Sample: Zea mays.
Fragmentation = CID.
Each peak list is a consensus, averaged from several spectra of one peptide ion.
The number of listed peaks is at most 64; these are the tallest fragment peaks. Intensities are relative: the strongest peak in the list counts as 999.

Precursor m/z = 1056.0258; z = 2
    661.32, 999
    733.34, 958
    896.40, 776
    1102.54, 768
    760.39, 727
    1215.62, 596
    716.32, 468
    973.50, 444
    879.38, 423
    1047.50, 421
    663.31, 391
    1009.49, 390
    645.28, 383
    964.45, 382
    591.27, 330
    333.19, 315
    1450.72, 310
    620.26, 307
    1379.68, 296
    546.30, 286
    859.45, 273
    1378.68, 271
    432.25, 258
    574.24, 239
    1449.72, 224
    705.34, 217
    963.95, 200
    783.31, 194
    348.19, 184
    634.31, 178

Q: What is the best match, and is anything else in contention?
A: IAYENAAYIENVVN[Deamidated]NVWK
How sure: fairly high
Next best: IAYENAAYIENVVNN[Deamidated]VWK, very low
Positional isomers that this scan does not fully resolve.

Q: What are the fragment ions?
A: y5 = 661.32, b7 = 733.34, b8 = 896.40, y9 = 1102.54, y6 = 760.39, y10 = 1215.62, b7-17 = 716.32, y8 = 973.50, b8-17 = 879.38, precursor-17(2+) = 1047.50, b9 = 1009.49, b6-17 = 645.28, y16(2+) isotope = 964.45, b5 = 591.27, y2 = 333.19, b13 = 1450.72, y11 isotope = 1379.68, y4 = 546.30, y7 = 859.45, y11 = 1378.68, y3 = 432.25, b5-17 = 574.24, y12 = 1449.72, a7 = 705.34, y16(2+) = 963.95, b3 = 348.19

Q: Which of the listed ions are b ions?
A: b3, b5, b7, b8, b9 and b13.

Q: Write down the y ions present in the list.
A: y2, y3, y4, y5, y6, y7, y8, y9, y10, y11, y12 and y16.